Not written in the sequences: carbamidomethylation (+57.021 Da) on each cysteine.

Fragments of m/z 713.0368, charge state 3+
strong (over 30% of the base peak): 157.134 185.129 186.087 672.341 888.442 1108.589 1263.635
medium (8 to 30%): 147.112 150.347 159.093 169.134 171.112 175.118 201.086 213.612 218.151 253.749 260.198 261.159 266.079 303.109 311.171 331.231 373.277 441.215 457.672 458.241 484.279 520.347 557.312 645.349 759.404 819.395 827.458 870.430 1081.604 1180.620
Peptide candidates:
- GLFPVNFVDFIENNAELAK (confidence 0.90)
Mods: none
Theoretical neutral mass: 2136.0892 Da
Mass error: -0.3 ppm
Intensity explained: 38%
Cleavages seen: 8 of 18
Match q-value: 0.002
From protein: SH3 domain-containing protein (NEMVEDRAFT_v1g23919, A7SC74)
Organism: Nematostella vectensis
Precursor neutral mass: 2136.089 Da
Residues the ladder does not order: G1-L2, F3-V8, D9-I11, N14-E16
Annotated peaks: 147.112 [y1]; 171.112 [b2]; 218.151 [y2]; 311.171 [internal PVN]; 331.231 [y3]; 458.241 [internal FPVN]; 645.349 [y6]; 759.404 [y7]; 870.430 [y8-H2O]; 888.442 [y8]; 1263.635 [y11]

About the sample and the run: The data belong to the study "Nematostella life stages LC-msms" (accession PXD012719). The biological material was derived from Nematostella vectensis. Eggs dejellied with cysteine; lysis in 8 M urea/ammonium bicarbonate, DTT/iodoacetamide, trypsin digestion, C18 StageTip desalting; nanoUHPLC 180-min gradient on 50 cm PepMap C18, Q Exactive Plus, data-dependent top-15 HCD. Proteins were digested with trypsin. Fragment m/z values are singly charged equivalents where a charge could be assigned, and as recorded otherwise.